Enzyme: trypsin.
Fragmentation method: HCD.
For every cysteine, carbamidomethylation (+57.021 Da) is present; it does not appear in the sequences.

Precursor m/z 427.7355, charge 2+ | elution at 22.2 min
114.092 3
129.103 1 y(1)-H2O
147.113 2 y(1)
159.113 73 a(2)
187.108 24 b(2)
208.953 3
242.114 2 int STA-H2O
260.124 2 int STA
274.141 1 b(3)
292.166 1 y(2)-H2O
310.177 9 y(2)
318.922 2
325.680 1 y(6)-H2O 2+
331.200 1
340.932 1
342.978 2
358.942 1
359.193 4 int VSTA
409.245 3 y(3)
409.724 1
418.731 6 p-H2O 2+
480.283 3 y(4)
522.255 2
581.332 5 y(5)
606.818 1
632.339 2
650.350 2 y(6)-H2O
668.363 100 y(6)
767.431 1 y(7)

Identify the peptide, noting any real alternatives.
* SVSTAVYK | 0.99

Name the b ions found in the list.
b2 and b3.